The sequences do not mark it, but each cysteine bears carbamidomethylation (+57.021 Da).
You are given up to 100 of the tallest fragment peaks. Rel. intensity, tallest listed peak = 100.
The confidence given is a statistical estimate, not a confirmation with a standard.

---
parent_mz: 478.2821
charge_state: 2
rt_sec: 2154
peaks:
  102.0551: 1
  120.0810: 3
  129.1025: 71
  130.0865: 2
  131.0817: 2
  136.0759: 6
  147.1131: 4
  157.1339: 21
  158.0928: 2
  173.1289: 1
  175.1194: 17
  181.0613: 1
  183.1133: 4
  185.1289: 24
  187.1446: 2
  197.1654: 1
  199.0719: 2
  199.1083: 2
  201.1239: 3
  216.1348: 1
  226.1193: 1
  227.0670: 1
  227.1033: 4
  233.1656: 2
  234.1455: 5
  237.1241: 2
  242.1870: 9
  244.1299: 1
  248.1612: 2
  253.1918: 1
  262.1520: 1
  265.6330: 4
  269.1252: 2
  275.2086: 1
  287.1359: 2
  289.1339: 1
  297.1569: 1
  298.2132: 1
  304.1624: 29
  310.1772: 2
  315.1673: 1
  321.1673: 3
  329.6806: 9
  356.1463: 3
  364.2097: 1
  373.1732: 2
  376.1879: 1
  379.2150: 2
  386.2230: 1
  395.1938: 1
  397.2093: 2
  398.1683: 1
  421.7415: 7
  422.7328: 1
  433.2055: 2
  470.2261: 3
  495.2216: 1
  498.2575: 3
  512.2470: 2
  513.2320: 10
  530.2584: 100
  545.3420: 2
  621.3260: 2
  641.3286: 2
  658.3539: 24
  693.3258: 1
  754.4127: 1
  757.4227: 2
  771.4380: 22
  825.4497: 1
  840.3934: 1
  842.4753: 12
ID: IALKPEER
Probability correct: 99%
Molecular formula: C42H74N12O13; Theoretical neutral mass: 954.5498 Da; Mass error: -0.2 ppm; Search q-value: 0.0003; Precursor neutral mass: 954.550 Da; Residues the ladder does not order: none
Assignments: y4 (530.26) | y2 (304.16) | b2 (185.13) | y5 (658.35) | y6 (771.44) | a2 (157.13) | y1 (175.12) | y7 (842.48) | y4-NH3 (513.23) | internal-LK (242.19) | y5(2+) (329.68) | y7(2+) (421.74) | internal-PE (227.10) | y4(2+) (265.63) | internal-PEE (356.15) | y5-NH3(2+) (321.17) | y3 (433.21) | y2-NH3 (287.14) | y4-H2O (512.25) | y5-NH3 (641.33) | y1-NH3 (158.09) | internal-PE-CO (199.11) | immonium E (102.06) | y6(2+) (386.22) | b3 (298.21) | y6-NH3 (754.41) | y7-NH3 (825.45)

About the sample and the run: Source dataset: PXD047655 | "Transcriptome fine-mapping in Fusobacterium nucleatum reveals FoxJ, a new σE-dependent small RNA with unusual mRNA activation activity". This one is from Fusobacterium nucleatum subsp. nucleatum ATCC 23726. Peptides were produced with trypsin as the protease. Run on Orbitrap Fusion, fragmented with HCD.